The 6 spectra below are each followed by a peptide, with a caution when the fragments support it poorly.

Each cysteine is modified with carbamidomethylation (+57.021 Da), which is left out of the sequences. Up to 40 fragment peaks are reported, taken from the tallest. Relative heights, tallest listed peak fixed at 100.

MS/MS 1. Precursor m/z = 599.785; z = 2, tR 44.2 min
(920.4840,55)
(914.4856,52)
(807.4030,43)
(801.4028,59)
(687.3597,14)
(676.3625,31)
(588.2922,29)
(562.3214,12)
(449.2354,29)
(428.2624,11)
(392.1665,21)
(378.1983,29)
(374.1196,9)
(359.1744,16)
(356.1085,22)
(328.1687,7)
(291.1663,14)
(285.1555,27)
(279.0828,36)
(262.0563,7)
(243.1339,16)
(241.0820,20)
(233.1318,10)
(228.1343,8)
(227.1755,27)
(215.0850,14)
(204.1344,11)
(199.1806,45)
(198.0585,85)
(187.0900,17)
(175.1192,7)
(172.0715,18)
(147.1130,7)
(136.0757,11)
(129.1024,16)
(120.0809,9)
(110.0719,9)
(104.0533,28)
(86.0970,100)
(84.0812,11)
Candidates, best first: {"MM(+15.99)LMNIASSGK": "75%", "M(+15.99)MLMNIASSGK": "25%"}
Fragment assignments, assuming the first: [(84.0812, "imm. K-17"), (86.0970, "imm. L/I"), (104.0533, "imm. M"), (129.1024, "y1-18"), (147.1130, "y1"), (204.1344, "y2"), (215.0850, "b2-64"), (228.1343, "int(NI)"), (279.0828, "b2"), (291.1663, "y3"), (328.1687, "b3-64"), (359.1744, "int(LMN)"), (378.1983, "y4"), (392.1665, "b3"), (449.2354, "y5"), (562.3214, "y6"), (676.3625, "y7"), (807.4030, "y8"), (920.4840, "y9")]
Probably co-isolated: NGLINVCPVGR [z=2] - b2 172.0715, y1 175.1192, b3 285.1555, y4 428.2624, y5 588.2922, y6 687.3597, y7 801.4028, y8 914.4856

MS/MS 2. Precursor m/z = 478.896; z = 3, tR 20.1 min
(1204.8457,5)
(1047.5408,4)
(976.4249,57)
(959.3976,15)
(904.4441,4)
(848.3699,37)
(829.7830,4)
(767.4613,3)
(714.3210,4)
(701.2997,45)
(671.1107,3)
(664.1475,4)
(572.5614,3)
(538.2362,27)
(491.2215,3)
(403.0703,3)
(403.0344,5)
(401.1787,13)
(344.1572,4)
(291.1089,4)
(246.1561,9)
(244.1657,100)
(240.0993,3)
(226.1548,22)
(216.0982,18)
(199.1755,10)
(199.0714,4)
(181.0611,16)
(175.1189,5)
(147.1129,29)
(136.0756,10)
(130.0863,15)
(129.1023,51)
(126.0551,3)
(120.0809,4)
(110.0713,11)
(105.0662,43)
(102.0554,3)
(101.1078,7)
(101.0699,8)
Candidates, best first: {"SQQFYHREDPK": "99%"}
Fragment assignments: [(101.0699, "imm. Q"), (101.1078, "imm. K"), (102.0554, "imm. E"), (110.0713, "imm. H"), (120.0809, "imm. F"), (129.1023, "y1-18"), (130.0863, "y1-17"), (136.0756, "imm. Y"), (147.1129, "y1"), (199.0714, "b2-17"), (216.0982, "b2"), (226.1548, "y2-18"), (244.1657, "y2"), (344.1572, "b3"), (401.1787, "int(RED)"), (491.2215, "b4"), (538.2362, "int(HRED)")]

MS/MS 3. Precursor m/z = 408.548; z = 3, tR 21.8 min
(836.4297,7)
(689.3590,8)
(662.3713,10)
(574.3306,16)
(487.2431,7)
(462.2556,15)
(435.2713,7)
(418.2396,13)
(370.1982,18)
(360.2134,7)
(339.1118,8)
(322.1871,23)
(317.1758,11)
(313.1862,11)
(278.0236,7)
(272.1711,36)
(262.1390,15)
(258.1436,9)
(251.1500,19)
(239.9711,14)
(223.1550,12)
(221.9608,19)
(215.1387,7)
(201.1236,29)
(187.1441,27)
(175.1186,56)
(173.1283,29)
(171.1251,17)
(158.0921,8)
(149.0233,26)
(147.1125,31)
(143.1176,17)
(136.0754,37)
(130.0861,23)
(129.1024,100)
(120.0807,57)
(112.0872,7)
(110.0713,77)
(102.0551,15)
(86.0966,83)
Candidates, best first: {"HLHFDGVKDR": "99%"}
Fragment assignments: [(86.0966, "imm. L/I"), (110.0713, "imm. H"), (112.0872, "imm. R-17"), (120.0807, "imm. F"), (158.0921, "y1-17"), (175.1186, "y1"), (223.1550, "a2"), (251.1500, "b2"), (360.2134, "a3"), (370.1982, "b3-18"), (418.2396, "y3"), (487.2431, "y8^2+"), (574.3306, "y5"), (689.3590, "y6"), (836.4297, "y7")]

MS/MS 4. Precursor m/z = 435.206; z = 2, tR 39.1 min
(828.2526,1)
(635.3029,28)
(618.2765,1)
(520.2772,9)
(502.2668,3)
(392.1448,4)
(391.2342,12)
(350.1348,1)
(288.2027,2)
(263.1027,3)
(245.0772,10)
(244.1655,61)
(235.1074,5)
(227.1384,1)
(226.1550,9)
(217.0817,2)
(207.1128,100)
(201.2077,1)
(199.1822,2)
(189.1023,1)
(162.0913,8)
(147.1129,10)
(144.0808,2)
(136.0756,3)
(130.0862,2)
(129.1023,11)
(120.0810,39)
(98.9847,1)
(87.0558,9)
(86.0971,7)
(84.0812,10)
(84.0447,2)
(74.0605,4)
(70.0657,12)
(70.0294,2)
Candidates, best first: {"SFDEFPK": "99%"}
Fragment assignments: [(70.0657, "imm. P"), (84.0447, "imm. E-18"), (84.0812, "imm. K-17"), (120.0810, "imm. F"), (129.1023, "y1-18"), (130.0862, "y1-17"), (147.1129, "y1"), (207.1128, "a2"), (217.0817, "int(DE-28)"), (226.1550, "y2-18"), (227.1384, "y2-17"), (235.1074, "b2"), (244.1655, "y2"), (245.0772, "int(DE)"), (263.1027, "int(FD)"), (350.1348, "b3"), (391.2342, "y3"), (392.1448, "int(FDE)"), (502.2668, "y4-18"), (520.2772, "y4"), (618.2765, "y5-17"), (635.3029, "y5")]

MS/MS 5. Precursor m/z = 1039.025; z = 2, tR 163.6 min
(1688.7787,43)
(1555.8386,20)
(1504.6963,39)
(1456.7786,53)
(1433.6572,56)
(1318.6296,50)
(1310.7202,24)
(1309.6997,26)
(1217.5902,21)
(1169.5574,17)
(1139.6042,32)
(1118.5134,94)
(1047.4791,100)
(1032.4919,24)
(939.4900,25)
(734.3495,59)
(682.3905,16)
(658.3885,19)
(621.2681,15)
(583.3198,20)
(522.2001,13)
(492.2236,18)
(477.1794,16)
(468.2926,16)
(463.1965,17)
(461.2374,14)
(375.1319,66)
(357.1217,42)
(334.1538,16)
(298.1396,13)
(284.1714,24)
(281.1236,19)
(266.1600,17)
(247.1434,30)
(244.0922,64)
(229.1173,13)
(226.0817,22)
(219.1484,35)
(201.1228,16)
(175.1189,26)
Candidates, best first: {"ENMFVFGLTVEQVDALHK": "99%"}
Fragment assignments: [(226.0817, "b2-18"), (244.0922, "b2"), (266.1600, "y2-18"), (284.1714, "y2"), (357.1217, "b3-18"), (375.1319, "b3"), (468.2926, "y4"), (492.2236, "int(NMFV)"), (522.2001, "b4"), (583.3198, "y5"), (621.2681, "b5"), (682.3905, "y6"), (939.4900, "y8"), (1139.6042, "y10"), (1309.6997, "y12"), (1456.7786, "y13"), (1555.8386, "y14")]

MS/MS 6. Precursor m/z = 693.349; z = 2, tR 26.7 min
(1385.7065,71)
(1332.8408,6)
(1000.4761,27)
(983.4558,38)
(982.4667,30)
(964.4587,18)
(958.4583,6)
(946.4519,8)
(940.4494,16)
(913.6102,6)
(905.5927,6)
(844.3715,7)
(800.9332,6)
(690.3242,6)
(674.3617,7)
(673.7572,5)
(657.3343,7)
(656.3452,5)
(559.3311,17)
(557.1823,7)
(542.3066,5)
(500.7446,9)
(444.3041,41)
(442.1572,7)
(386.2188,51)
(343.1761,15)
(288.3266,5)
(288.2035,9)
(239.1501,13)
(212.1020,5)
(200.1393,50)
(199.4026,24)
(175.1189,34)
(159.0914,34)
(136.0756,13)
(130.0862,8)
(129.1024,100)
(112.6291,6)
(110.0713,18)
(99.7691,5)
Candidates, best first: {"AKWPNDDDRIR": "99%"}
Fragment assignments: [(159.0914, "imm. W"), (175.1189, "y1"), (200.1393, "b2"), (212.1020, "int(PN)"), (288.2035, "y2"), (386.2188, "b3"), (442.1572, "int(PNDD)"), (444.3041, "y3"), (500.7446, "y8^2+"), (542.3066, "y4-17"), (557.1823, "int(PNDDD)"), (559.3311, "y4"), (656.3452, "y5-18"), (657.3343, "y5-17"), (674.3617, "y5"), (982.4667, "y8-18"), (983.4558, "y8-17"), (1000.4761, "y8")]

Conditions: Sample source (organism): Schistosoma mansoni. Protease for the digest: trypsin.